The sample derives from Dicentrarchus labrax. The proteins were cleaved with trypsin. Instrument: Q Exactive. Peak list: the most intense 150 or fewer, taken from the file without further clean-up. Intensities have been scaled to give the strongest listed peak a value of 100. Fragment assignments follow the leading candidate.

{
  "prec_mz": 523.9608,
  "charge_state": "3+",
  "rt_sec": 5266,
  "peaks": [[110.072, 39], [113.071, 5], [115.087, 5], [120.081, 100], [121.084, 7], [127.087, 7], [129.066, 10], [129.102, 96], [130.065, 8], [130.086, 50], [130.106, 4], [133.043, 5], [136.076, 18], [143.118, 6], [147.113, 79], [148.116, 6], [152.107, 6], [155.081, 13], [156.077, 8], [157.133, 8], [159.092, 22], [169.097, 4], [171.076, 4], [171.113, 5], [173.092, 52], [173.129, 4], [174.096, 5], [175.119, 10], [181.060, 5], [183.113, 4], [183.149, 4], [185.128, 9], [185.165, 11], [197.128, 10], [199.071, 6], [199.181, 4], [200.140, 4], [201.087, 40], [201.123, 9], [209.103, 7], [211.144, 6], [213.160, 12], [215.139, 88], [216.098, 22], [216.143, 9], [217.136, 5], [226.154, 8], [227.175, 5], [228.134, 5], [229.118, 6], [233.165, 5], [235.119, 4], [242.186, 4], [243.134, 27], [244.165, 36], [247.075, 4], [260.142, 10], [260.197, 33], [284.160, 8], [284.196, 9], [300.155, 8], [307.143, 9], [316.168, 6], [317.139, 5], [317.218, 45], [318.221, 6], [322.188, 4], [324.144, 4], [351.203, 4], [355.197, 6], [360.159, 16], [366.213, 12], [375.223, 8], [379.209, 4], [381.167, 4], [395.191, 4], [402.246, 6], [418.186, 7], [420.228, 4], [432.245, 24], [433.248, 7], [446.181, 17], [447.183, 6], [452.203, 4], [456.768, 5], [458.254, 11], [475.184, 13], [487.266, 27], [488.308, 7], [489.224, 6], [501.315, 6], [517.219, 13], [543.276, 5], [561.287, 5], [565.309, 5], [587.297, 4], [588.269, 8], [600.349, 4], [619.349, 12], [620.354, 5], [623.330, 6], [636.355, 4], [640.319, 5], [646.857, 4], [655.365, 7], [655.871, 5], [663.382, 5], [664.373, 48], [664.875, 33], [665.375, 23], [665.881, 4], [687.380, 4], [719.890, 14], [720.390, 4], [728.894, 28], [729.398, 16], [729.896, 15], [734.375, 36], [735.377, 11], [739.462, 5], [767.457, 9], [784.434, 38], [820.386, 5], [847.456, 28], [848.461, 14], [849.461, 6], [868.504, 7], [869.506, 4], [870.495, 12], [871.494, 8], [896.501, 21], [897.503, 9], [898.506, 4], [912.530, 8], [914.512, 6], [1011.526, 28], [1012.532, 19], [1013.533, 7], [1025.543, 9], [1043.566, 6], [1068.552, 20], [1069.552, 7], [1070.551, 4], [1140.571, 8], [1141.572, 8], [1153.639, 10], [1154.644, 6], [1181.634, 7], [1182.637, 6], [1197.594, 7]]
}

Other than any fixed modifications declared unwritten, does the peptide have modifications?
Yes - deamidation on N11.

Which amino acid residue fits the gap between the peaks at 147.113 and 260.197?
The residue matching the gap of 113.084 is leucine or isoleucine (L/I), residue mass 113.084.

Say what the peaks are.
147.113 y1; 260.197 y2; 317.218 y3; 432.245 y4; 561.287 y5; 870.495 y8; 664.373 y12^2; 728.894 y13^2; 243.134 b2; 300.155 b3; 129.102 y1-H2O; 130.086 y1-NH3; 242.186 y2-H2O; 543.276 y5-H2O; 655.365 y12-H2O^2; 719.890 y13-H2O^2; 215.139 a2; 458.254 internal GMLR; 130.106 y1-H2O 13C; 148.116 y1 13C; 216.143 a2 13C; 318.221 y3 13C; 433.248 y4 13C; 655.871 y12-H2O^2 13C; 664.875 y12^2 13C; 665.375 y12^2 13C2; 665.881 y12^2 13C3; 720.390 y13-H2O^2 13C; 729.398 y13^2 13C; 729.896 y13^2 13C2; 871.494 y8 13C

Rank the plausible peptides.
LEGMLRPLVEN[Deamidated]GLK (confident, 98%)